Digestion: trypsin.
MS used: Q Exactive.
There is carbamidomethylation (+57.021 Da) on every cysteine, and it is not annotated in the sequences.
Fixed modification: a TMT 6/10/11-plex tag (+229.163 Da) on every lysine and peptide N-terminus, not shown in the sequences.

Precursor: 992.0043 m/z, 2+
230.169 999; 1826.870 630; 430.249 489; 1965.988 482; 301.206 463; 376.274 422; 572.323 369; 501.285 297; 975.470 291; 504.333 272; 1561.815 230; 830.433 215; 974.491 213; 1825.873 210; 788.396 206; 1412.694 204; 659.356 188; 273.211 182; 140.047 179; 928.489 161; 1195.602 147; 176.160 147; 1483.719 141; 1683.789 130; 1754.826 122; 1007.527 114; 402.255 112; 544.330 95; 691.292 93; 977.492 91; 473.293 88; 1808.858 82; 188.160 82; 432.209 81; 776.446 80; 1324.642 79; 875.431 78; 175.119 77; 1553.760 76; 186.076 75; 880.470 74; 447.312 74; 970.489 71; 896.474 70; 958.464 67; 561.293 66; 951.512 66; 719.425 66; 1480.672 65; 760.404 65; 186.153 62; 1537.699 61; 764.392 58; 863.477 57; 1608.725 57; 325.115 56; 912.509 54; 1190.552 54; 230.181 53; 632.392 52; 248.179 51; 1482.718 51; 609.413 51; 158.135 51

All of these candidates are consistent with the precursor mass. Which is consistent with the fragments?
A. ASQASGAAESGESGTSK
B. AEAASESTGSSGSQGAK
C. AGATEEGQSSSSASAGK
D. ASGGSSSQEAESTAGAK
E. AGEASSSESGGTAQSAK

B: AEAASESTGSSGSQGAK. How many b and y ions match? 2 for A, 19 for B, 7 for C, 4 for D and 3 for E.

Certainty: 99%
Fragment annotation: {"y1": 376.274, "y2": 447.312, "y3": 504.333, "y4": 632.392, "y5": 719.425, "y6": 776.446, "y7": 863.477, "y9": 1007.527, "y11": 1195.602, "y12": 1324.642, "y14": 1482.718, "y15": 1553.760, "b1": 301.206, "b2": 430.249, "b3": 501.285, "b4": 572.323, "b5": 659.356, "b6": 788.396, "b7": 875.431, "b8-H2O": 958.464, "a1": 273.211, "a2": 402.255, "a3": 473.293, "a4": 544.330, "a6": 760.404, "cleaved tag": 230.169}